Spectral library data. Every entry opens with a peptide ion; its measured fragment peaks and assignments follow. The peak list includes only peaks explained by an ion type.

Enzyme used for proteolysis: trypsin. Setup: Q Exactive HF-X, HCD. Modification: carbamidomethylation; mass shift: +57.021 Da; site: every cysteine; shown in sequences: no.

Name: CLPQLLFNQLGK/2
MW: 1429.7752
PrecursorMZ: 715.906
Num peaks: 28
101.07 2 imm Q
120.08 6 imm F
129.10 5 y1-H2O
130.09 2 y1-NH3
133.05 5 a1
147.11 5 y1
198.13 5 internal PQ-CO
199.18 8 internal LL-CO
204.14 11 y2
226.12 34 internal PQ
227.18 5 internal LL
246.13 100 a2
274.13 19 b2
317.22 6 y3
339.21 17 internal LPQ
445.28 3 y4
452.29 7 internal LPQL
559.33 10 y5
570.83 9 y10-NH3²⁺
579.35 47 y10²⁺
706.40 18 y6
713.41 3 internal PQLLFN
819.48 20 y7
932.57 23 y8
1043.60 3 y9-NH3
1060.62 6 y9
1140.66 3 y10-NH3
1157.68 49 y10
Confidence: 99%

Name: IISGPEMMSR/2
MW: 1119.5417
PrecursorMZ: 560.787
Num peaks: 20
173.13 4 internal IS-CO
175.12 4 y1
199.18 69 a2
201.13 10 internal IS
227.11 2 internal PE
227.18 21 b2
262.15 2 y2
314.21 2 b3
375.67 13 y6²⁺
393.20 2 y3
404.19 2 y7²⁺
447.70 2 y8²⁺
524.24 7 y4
551.78 1 precursor-H2O²⁺
552.29 2 precursor-H2O²⁺+i
653.29 2 y5
750.34 11 y6
807.36 14 y7
894.39 100 y8
1007.48 7 y9
Confidence: 99%